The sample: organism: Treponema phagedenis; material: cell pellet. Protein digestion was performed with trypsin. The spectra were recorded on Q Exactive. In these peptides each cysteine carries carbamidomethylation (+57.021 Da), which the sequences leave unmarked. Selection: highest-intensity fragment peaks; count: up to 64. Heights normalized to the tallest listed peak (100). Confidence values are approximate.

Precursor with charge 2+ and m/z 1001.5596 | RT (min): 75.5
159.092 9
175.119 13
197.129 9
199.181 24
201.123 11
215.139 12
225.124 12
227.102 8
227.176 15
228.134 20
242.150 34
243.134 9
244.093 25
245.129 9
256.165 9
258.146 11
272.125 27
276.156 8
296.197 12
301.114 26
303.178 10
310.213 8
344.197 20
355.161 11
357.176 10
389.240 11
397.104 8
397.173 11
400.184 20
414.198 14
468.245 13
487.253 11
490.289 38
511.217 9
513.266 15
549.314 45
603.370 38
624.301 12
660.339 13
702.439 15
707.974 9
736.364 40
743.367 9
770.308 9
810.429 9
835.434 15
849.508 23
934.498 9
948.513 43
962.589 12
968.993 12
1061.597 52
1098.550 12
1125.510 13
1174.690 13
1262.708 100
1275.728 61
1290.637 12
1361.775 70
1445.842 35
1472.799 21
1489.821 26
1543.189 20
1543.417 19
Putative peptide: IINSEGITILLVEQNAFK
Assignment confidence: fairly confident
Theoretical neutral mass: 2001.1146 Da
Mass error: -5.0 ppm
Intensity explained: 25%
Bonds covered: 8 of 17
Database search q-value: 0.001
Residues whose order the peaks leave open: N3-E5, G6-I7, E13-K18
Labelled peaks: 736.364 [y6], 835.434 [y7], 948.513 [y8], 1061.597 [y9], 1174.690 [y10], 1275.728 [y11], 1445.842 [y13], 227.176 [b2], 810.429 [b8-H2O], 199.181 [a2], 357.176 [VEQ internal]